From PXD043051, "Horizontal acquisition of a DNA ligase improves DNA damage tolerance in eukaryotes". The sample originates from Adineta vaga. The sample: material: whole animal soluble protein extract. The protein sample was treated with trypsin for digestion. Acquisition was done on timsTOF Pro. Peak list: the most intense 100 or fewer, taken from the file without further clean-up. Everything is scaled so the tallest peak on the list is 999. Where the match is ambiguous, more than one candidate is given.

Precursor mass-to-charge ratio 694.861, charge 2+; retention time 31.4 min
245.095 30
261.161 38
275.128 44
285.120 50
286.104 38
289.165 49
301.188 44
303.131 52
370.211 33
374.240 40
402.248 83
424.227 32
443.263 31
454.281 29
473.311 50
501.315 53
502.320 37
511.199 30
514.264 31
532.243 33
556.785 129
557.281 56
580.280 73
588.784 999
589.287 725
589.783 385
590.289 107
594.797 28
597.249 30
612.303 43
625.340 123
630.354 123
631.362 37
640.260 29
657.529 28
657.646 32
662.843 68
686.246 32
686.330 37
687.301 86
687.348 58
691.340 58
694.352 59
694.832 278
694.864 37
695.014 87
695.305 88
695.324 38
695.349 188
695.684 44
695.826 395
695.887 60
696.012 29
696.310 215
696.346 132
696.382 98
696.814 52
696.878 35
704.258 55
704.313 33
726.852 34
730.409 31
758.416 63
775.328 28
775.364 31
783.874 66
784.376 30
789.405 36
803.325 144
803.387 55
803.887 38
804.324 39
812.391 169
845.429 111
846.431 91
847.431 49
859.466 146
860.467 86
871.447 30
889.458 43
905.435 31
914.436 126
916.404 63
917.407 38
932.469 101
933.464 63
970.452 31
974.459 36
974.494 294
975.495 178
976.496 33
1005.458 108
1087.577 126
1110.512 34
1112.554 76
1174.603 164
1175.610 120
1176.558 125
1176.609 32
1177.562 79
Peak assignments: y2 +NK 261.161; y3 +L 374.240; y4 +V 473.311; y6 +EQ 730.409; y7 +D 845.429; y8 +S 932.469; y10 +PM(+15.99) 1176.558; y10²⁺ 588.784; b8 916.404; y10-CH4SO 1112.554; y10-CH4SO²⁺ 556.785; y10-NH3²⁺ 580.280; internal-PM(+15.99)SDEQ 704.258; y10²⁺ 13C 589.287; y10²⁺ 13C2 589.783; y10²⁺ 13C3 590.289; y7 13C 846.431; y7 13C2 847.431; b8 13C 917.407; y10 13C 1177.562
Sequences that fit:
#1 IVPM(+15.99)SDEQVLNK (secure)
Mods: oxidation on M4 | Formula: C59H101N15O21S | Theoretical neutral mass: 1387.7017 Da | Backbone bonds with an ion: 7 of 11 | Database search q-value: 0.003 | Neutral mass: 1387.707 Da | Stretches of unproven order: I1-V2, P3-M4, E7-Q8, N11-K12
Another precursor seems to contribute: SQSIDTQEVINR/2 at m/z 695.36, with b3 303.131; y3 402.248; y4 501.315; y5 630.354; y6 758.416; y7 859.466; y8 974.494; y9 1087.577; y10 1174.603